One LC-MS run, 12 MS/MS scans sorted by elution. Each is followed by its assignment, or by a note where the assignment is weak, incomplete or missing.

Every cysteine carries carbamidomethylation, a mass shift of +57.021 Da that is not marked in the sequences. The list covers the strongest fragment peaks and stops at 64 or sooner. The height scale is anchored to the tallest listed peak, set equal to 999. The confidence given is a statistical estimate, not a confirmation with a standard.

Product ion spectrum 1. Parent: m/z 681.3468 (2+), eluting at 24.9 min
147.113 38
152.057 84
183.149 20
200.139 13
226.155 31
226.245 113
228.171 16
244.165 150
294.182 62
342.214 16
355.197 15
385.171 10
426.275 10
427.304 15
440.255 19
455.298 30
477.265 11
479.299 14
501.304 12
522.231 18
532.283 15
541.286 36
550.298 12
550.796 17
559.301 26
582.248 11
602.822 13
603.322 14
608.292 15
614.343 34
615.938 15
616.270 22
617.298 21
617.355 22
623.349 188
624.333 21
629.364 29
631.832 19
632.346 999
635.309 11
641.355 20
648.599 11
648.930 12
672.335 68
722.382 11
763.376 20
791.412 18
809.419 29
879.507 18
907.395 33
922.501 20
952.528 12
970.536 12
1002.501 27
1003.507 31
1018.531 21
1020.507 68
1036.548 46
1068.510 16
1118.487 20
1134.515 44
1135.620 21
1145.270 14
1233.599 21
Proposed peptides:
* KVNLSSS(ph)SGKFK: toss-up, 45%
* KVNLSSSS(ph)GKFK: toss-up, 45%
The site of the modification is ambiguous.
Peak assignments for the leading candidate: 147.113 is y1 | 294.182 is y2 | 479.299 is y4 | 907.395 is y8 | 1134.515 is y10 | 1233.599 is y11 | 617.298 is y11++ | 228.171 is b2 | 342.214 is b3 | 455.298 is b4 | 629.364 is b6 | 1068.510 is b10 | 608.292 is b11++ | 722.382 is y7-H3PO4 | 809.419 is y8-H3PO4 | 922.501 is y9-H3PO4 | 1036.548 is y10-H3PO4 | 1135.620 is y11-H3PO4 | 970.536 is b10-H3PO4 | 559.301 is b11-H3PO4++ | 427.304 is a4 | 672.335 is prec-H2O++

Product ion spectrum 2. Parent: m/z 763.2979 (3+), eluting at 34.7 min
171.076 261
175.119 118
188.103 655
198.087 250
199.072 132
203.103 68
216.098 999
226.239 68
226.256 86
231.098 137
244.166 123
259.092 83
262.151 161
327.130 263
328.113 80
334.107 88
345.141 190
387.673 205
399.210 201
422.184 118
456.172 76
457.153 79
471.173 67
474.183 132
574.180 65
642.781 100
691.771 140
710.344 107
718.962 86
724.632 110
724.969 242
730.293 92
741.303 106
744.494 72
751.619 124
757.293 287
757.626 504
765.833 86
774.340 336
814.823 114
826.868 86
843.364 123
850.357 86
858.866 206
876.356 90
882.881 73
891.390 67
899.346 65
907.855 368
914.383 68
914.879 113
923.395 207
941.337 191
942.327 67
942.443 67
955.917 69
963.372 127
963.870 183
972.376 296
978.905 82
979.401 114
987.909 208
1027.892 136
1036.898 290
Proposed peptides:
* NTEEGEM(ox)VNNNVS(ph)PM(ox)MHSR: toss-up, 55%
* NTEEGEM(ox)VNNNVS(ph)PMM(ox)HSR: toss-up, 45%
The site of the modification is ambiguous.
Peak assignments for the leading candidate: 175.119 is y1 | 262.151 is y2 | 399.210 is y3 | 774.340 is y6 | 387.673 is y6++ | 941.337 is y7 | 471.173 is y7++ | 691.771 is y11++ | 741.303 is y12++ | 814.823 is y13++ | 907.855 is y15++ | 972.376 is y16++ | 1036.898 is y17++ | 216.098 is b2 | 345.141 is b3 | 474.183 is b4 | 710.344 is y6-CH4SO | 843.364 is y7-H3PO4 | 422.184 is y7-H3PO4++ | 642.781 is y11-H3PO4++ | 765.833 is y13-H3PO4++ | 858.866 is y15-H3PO4++ | 899.346 is y15-NH3++ | 923.395 is y16-H3PO4++ | 963.372 is y16-H2O++ | 963.870 is y16-NH3++ | 987.909 is y17-H3PO4++ | 1027.892 is y17-H2O++ | 198.087 is b2-H2O | 199.072 is b2-NH3 | 327.130 is b3-H2O | 328.113 is b3-NH3 | 456.172 is b4-H2O | 457.153 is b4-NH3 | 188.103 is a2 | 757.293 is prec-H2O+++ | 757.626 is prec-NH3+++ | 203.103 is internal-TE-CO | 231.098 is internal-TE | 259.092 is internal-EE | 334.107 is internal-GEM(ox)

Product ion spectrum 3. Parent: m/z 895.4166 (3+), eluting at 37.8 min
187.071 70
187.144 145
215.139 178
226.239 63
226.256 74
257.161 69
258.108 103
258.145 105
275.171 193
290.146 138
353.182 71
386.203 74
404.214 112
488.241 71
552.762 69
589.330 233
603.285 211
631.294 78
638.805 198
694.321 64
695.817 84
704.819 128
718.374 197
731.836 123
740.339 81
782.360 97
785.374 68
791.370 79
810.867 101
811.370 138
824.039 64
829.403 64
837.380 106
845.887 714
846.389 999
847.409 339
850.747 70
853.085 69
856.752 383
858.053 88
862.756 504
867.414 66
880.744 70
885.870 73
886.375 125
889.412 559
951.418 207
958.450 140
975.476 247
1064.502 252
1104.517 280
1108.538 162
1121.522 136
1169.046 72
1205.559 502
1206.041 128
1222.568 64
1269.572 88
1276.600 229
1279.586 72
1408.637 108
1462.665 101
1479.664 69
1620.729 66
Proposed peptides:
* ITSS(ph)PKQEIGTGEATEQEEGKEQK: likely, 80%
* ITS(ph)SPKQEIGTGEATEQEEGKEQK: long shot, 20%
The site of the modification is ambiguous.
Peak assignments for the leading candidate: 275.171 is y2 | 404.214 is y3 | 589.330 is y5 | 718.374 is y6 | 847.409 is y7 | 975.476 is y8 | 488.241 is y8++ | 1104.517 is y9 | 552.762 is y9++ | 1205.559 is y10 | 603.285 is y10++ | 1276.600 is y11 | 638.805 is y11++ | 1462.665 is y13 | 731.836 is y13++ | 782.360 is y14++ | 1620.729 is y15 | 810.867 is y15++ | 867.414 is y16++ | 1108.538 is y20++ | 824.039 is y22+++ | 215.139 is b2 | 694.321 is b6 | 951.418 is b8 | 1064.502 is b9 | 1121.522 is b10 | 1222.568 is b11 | 1279.586 is b12 | 1408.637 is b13 | 704.819 is b13++ | 1479.664 is b14 | 740.339 is b14++ | 1269.572 is b23++ | 257.161 is y2-H2O | 258.145 is y2-NH3 | 386.203 is y3-H2O | 829.403 is y7-H2O | 958.450 is y8-NH3 | 631.294 is b12-H2O++ | 695.817 is b13-H2O++ | 187.144 is a2 | 862.756 is prec-H3PO4+++ | 889.412 is prec-H2O+++ | 187.071 is internal-GE | 258.108 is internal-QE | 811.370 is y15++ 13C

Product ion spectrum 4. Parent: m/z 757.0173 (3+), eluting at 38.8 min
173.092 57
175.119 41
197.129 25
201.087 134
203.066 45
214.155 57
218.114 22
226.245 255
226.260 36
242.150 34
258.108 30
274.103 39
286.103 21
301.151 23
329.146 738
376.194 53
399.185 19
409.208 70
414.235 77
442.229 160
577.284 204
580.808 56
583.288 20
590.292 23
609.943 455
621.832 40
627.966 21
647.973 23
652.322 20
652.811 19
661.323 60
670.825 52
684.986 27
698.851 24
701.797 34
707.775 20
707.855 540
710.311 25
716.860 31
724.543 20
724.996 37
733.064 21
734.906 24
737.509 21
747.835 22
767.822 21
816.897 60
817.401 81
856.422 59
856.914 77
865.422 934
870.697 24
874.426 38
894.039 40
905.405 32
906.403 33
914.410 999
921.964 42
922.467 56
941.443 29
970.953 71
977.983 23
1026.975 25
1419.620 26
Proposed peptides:
* AEQIPPVDQPSGRHS(ph)VDNSR: toss-up, 60%
* AEQIPPVDQPS(ph)GRHSVDNSR: long shot, 25%
The site of the modification is ambiguous.
Peak assignments for the leading candidate: 175.119 is y1 | 376.194 is y3 | 590.292 is y5 | 1419.620 is y12 | 710.311 is y12++ | 767.822 is y13++ | 914.410 is y16++ | 970.953 is y17++ | 201.087 is b2 | 329.146 is b3 | 442.229 is b4 | 661.323 is y12-H3PO4++ | 701.797 is y12-NH3++ | 816.897 is y15-H3PO4++ | 865.422 is y16-H3PO4++ | 905.405 is y16-H2O++ | 921.964 is y17-H3PO4++ | 173.092 is a2 | 301.151 is a3 | 414.235 is a4 | 197.129 is internal-PV | 214.155 is internal-QI-CO | 242.150 is internal-QI | 258.108 is internal-EQ | 409.208 is internal-PPVD | 817.401 is y15-H3PO4++ 13C | 922.467 is y17-H3PO4++ 13C

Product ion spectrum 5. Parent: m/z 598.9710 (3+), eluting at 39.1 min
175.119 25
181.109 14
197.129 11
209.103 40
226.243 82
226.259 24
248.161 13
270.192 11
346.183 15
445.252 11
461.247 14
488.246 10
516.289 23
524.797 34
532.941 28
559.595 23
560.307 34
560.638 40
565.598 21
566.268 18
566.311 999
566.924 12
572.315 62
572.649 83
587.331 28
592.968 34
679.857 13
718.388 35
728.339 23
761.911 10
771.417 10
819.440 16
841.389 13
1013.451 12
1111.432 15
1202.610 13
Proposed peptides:
* RLS(ph)RPGSGSVSGLASQR: very likely, 85%
Chemical formula: C69H124N27O27P | Error: +0.8 ppm | Backbone bonds with an ion: 6 of 16 | Order not shown by the fragments: R1-L2, P5-V10, S11-L13, A14-Q16
Peak assignments: 175.119 is y1 | 461.247 is y4 | 718.388 is y7 | 1202.610 is y13 | 679.857 is y14++ | 270.192 is b2 | 248.161 is b4-H3PO4++ | 761.911 is b16-H3PO4++ | 566.311 is prec-H3PO4+++ | 592.968 is prec-H2O+++

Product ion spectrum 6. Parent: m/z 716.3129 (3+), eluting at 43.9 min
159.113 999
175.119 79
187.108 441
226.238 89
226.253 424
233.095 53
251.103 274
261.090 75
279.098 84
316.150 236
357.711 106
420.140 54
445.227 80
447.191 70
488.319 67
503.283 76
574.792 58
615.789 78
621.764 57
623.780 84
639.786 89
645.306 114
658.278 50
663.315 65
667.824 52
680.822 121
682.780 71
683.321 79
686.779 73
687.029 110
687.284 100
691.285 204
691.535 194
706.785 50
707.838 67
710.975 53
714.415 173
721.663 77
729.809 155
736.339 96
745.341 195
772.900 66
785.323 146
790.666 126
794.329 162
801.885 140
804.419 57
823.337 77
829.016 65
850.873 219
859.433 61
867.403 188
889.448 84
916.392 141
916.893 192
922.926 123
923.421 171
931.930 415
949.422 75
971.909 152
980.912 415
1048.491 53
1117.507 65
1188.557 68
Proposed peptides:
* SVEMLEATAS(ph)EDEEDRKK: very likely, 90%
* SVEMLEAT(ph)ASEDEEDRKK: long shot, 10%
The site of the modification is ambiguous.
Chemical formula: C83H140N23O39PS | Error: +1.5 ppm | Backbone bonds with an ion: 7 of 17 | Order not shown by the fragments: S1-V2, A7-S10, E11-D12, E13-K18
Peak assignments for the leading candidate: 804.419 is y6 | 1048.491 is y8 | 729.809 is y12++ | 794.329 is y13++ | 850.873 is y14++ | 916.392 is y15++ | 980.912 is y16++ | 187.108 is b2 | 316.150 is b3 | 447.191 is b4 | 1117.507 is y9-H3PO4 | 1188.557 is y10-H3PO4 | 645.306 is y11-H3PO4++ | 680.822 is y12-H3PO4++ | 745.341 is y13-H3PO4++ | 785.323 is y13-H2O++ | 801.885 is y14-H3PO4++ | 867.403 is y15-H3PO4++ | 931.930 is y16-H3PO4++ | 971.909 is y16-H2O++ | 159.113 is a2 | 233.095 is internal-EM-CO | 261.090 is internal-EM | 916.893 is y15++ 13C

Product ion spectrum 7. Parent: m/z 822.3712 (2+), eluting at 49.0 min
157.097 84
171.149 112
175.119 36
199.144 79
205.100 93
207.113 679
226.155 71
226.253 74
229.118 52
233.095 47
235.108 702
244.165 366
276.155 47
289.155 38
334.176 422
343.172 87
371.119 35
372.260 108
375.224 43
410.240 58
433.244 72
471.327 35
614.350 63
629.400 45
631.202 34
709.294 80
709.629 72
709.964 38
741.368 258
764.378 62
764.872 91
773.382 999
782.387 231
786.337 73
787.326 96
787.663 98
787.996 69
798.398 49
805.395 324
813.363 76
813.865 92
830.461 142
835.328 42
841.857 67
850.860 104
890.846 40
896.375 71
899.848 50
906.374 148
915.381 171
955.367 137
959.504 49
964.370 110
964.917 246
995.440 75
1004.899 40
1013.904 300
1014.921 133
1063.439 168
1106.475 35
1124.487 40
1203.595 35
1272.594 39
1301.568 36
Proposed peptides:
* GERPAFT(ph)PQSGNFR: toss-up, 60%
Peak assignments: 175.119 is y1 | 805.395 is y7 | 1301.568 is y11 | 343.172 is b3 | 1203.595 is y11-H3PO4 | 741.368 is b7-H3PO4 | 773.382 is prec-H3PO4++ | 813.363 is prec-H2O++ | 813.865 is prec-NH3++

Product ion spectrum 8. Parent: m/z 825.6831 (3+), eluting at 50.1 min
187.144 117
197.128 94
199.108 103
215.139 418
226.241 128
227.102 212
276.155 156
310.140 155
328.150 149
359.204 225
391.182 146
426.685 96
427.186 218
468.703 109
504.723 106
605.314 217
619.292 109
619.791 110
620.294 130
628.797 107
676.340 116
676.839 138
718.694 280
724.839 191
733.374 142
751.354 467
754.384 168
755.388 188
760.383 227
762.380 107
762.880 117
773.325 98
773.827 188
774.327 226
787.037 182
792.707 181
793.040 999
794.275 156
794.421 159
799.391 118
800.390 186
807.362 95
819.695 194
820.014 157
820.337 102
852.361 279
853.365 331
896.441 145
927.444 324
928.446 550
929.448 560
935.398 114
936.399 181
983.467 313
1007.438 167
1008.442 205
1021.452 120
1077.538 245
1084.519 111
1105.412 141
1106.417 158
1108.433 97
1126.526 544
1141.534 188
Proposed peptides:
* EIS(ph)VDHGSSNNNGTSYQTLDEK: toss-up, 55%
* EISVDHGSS(ph)NNNGTSYQTLDEK: long shot, 20%
* EISVDHGS(ph)SNNNGTSYQTLDEK: long shot, 15%
The site of the modification is ambiguous.
Peak assignments for the leading candidate: 276.155 is y2 | 391.182 is y3 | 605.314 is y5 | 733.374 is y6 | 896.441 is y7 | 983.467 is y8 | 1084.519 is y9 | 1141.534 is y10 | 1106.417 is b10 | 619.292 is y11-H2O++ | 1108.433 is y20-NH3++ | 807.362 is b8-H3PO4 | 1008.442 is b10-H3PO4 | 504.723 is b10-H3PO4++ | 215.139 is a2 | 820.014 is prec-NH3+++ | 619.791 is y11-H2O++ 13C | 620.294 is y11-H2O++ 13C2

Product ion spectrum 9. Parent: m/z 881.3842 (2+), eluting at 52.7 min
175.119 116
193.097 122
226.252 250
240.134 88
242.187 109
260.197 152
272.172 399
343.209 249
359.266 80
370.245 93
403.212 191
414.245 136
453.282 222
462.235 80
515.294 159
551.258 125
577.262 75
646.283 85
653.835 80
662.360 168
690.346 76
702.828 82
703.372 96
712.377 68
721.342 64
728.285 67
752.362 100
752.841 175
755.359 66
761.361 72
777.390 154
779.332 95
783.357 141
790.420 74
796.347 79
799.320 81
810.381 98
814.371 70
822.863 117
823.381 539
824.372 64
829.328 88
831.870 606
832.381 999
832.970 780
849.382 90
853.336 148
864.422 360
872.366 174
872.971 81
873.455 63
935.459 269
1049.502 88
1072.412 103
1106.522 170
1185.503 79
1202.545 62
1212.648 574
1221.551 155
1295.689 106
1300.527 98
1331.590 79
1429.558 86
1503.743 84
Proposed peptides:
* GFKEDLNESATS(ph)PMR: toss-up, 50%
* GFKEDLNES(ph)ATSPMR: long shot, 35%
* GFKEDLNESAT(ph)SPMR: long shot, 10%
The site of the modification is ambiguous.
Peak assignments for the leading candidate: 175.119 is y1 | 403.212 is y3 | 829.328 is y7 | 1072.412 is y9 | 1185.503 is y10 | 1300.527 is y11 | 1429.558 is y12 | 779.332 is y13++ | 462.235 is b4 | 577.262 is b5 | 690.346 is b6 | 1202.545 is y11-H3PO4 | 1331.590 is y12-H3PO4 | 872.366 is prec-H2O++

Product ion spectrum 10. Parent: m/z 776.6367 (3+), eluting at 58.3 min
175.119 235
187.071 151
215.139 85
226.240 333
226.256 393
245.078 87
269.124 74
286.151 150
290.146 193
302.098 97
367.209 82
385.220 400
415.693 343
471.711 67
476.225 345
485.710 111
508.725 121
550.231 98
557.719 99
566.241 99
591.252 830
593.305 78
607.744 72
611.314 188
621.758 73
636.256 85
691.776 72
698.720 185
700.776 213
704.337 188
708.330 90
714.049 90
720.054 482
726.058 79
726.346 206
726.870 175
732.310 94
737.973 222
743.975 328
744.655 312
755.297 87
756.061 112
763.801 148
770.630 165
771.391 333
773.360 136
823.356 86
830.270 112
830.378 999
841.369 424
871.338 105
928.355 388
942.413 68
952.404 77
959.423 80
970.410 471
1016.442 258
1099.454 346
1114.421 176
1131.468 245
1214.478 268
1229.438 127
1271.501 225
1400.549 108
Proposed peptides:
* ERVPEDDEEDGEGS(ph)IDWDR: near certain, 99%
Chemical formula: C91H135N26O44P | Error: +0.8 ppm | Backbone bonds with an ion: 16 of 18 | Order not shown by the fragments: E1-R2, P4-E5
Peak assignments: 175.119 is y1 | 290.146 is y2 | 476.225 is y3 | 591.252 is y4 | 704.337 is y5 | 871.338 is y6 | 928.355 is y7 | 1114.421 is y9 | 557.719 is y9++ | 1229.438 is y10 | 286.151 is b2 | 385.220 is b3 | 611.314 is b5 | 726.346 is b6 | 841.369 is b7 | 970.410 is b8 | 485.710 is b8++ | 1099.454 is b9 | 550.231 is b9++ | 1214.478 is b10 | 607.744 is b10++ | 1271.501 is b11 | 636.256 is b11++ | 1400.549 is b12 | 700.776 is b12++ | 773.360 is y6-H3PO4 | 830.378 is y7-H3PO4 | 415.693 is y7-H3PO4++ | 959.423 is y8-H3PO4 | 1016.442 is y9-H3PO4 | 508.725 is y9-H3PO4++ | 1131.468 is y10-H3PO4 | 566.241 is y10-H3PO4++ | 269.124 is b2-NH3 | 367.209 is b3-H2O | 593.305 is b5-H2O | 708.330 is b6-H2O | 823.356 is b7-H2O | 952.404 is b8-H2O | 691.776 is b12-H2O++ | 763.801 is b14-H3PO4++ | 942.413 is a8 | 743.975 is prec-H3PO4+++ | 770.630 is prec-H2O+++ | 187.071 is internal-GE | 245.078 is internal-ED | 302.098 is internal-EDG

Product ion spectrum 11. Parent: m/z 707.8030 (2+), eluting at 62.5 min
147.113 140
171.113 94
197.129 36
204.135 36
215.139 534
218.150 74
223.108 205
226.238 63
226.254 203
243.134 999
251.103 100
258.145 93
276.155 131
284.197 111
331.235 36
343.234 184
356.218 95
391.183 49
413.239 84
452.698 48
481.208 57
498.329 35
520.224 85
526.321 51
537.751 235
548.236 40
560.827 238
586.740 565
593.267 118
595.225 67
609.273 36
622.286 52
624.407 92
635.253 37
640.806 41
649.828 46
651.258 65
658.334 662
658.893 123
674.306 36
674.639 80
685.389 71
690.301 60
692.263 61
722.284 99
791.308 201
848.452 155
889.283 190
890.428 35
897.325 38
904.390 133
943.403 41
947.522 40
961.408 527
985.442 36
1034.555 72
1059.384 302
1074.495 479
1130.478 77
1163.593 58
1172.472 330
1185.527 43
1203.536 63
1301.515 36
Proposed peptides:
* IELGLS(ph)SDEDEK: near certain, 98%
Chemical formula: C55H92N13O28P | Error: +0.1 ppm | Backbone bonds with an ion: 11 of 11 | Order not shown by the fragments: none
Peak assignments: 147.113 is y1 | 276.155 is y2 | 391.183 is y3 | 520.224 is y4 | 635.253 is y5 | 722.284 is y6 | 889.283 is y7 | 1059.384 is y9 | 1172.472 is y10 | 586.740 is y10++ | 1301.515 is y11 | 651.258 is y11++ | 243.134 is b2 | 356.218 is b3 | 413.239 is b4 | 526.321 is b5 | 258.145 is y2-H2O | 791.308 is y7-H3PO4 | 904.390 is y8-H3PO4 | 452.698 is y8-H3PO4++ | 961.408 is y9-H3PO4 | 481.208 is y9-H3PO4++ | 1074.495 is y10-H3PO4 | 537.751 is y10-H3PO4++ | 1203.536 is y11-H3PO4 | 215.139 is a2 | 498.329 is a5 | 171.113 is internal-LG | 284.197 is internal-LGL

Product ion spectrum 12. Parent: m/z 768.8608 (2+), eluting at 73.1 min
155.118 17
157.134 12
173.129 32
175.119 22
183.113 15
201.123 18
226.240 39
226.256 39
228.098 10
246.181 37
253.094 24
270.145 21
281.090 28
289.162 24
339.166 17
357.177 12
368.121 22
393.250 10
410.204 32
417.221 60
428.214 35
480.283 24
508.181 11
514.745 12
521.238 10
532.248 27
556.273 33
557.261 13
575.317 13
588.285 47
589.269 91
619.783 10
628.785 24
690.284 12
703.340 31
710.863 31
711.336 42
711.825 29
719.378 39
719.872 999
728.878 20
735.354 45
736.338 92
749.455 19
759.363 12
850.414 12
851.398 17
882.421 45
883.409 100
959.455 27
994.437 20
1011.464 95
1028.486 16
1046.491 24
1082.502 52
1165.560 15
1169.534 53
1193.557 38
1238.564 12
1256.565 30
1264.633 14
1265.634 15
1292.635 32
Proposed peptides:
* GYS(ph)REDLGVSFVK: near certain, 98%
Chemical formula: C65H102N17O24P | Error: +3.2 ppm | Backbone bonds with an ion: 5 of 12 | Order not shown by the fragments: G1-S3, R4-D6, L7-V9, V12-K13
Peak assignments: 246.181 is y2 | 393.250 is y3 | 480.283 is y4 | 749.455 is y7 | 575.317 is y10++ | 690.284 is b6-H3PO4 | 959.455 is b9-H3PO4 | 1046.491 is b10-H3PO4 | 1193.557 is b11-H3PO4 | 1292.635 is b12-H3PO4 | 719.872 is prec-H3PO4++

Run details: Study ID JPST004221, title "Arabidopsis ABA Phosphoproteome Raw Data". The material is from Arabidopsis thaliana. Experimental condition: strain: Col-0; genotype: wild type; material: root; treatment: abscisic acid (ABA); dose: 50 µM; time: 0 min; extract: phosphopeptide enrichment (HAMMOC). Digestion of the proteins employed trypsin. Setup: Q Exactive, HCD.